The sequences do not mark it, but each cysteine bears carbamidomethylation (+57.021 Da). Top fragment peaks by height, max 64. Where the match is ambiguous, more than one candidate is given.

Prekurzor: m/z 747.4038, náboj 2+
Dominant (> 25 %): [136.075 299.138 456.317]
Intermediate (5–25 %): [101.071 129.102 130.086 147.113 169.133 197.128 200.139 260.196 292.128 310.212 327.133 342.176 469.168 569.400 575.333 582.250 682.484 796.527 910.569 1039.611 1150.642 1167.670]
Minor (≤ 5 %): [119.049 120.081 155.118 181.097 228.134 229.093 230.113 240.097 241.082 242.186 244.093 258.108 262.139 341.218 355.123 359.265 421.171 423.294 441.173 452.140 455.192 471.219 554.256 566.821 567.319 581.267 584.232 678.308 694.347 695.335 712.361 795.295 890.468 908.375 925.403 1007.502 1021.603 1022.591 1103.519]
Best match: YYQENNLLPVIK, high, 99%
Theoretical neutral mass: 1492.7926 Da
Intensity explained: 89%
Backbone bonds with an ion: 10 of 11
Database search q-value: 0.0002
Protein: Trigger factor (tig, B9L6X4)
Residues: 397-408
Peaks accounted for:
101.071 immonium Q
129.102 y1-H2O
130.086 y1-NH3
136.075 immonium Y
147.113 y1
169.133 internal PV-CO
197.128 internal PV
200.139 internal NL-CO
228.134 internal NL
229.093 internal NN
230.113 internal QE-CO
240.097 internal QE-H2O
242.186 y2-H2O
244.093 internal EN
258.108 internal QE
260.196 y2
292.128 internal YQ
299.138 a2
310.212 internal LPV
327.133 b2
341.218 internal NLL
342.176 internal NNL
359.265 y3
421.171 internal YQE
423.294 internal LLPV
455.192 b3
456.317 y4
471.219 internal ENNL
569.400 y5
575.333 y10-H2O^2+
584.232 b4
682.484 y6
795.295 b6-NH3
796.527 y7
908.375 b7-NH3
910.569 y8
925.403 b7
1021.603 y9-H2O
1022.591 y9-NH3
1039.611 y9
1150.642 y10-NH3
1167.670 y10

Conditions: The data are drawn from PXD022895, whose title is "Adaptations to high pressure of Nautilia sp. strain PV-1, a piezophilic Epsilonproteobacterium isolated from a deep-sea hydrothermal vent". Sampled organism(s): Nautilia sp. PV-1. Cells lysed in Laemmli buffer with sonication and urea, SDS-PAGE gel bands trypsin-digested, peptides desalted on a precolumn and separated on a 75 µm nano column; label-free spectral counting on Q Exactive HF with nanoelectrospray. Recorded for this sample: strain: PV-1; material: cells; genome: NZ_CP026530. Digestion of the proteins employed trypsin. The experiment used Q Exactive HF as its mass spectrometer.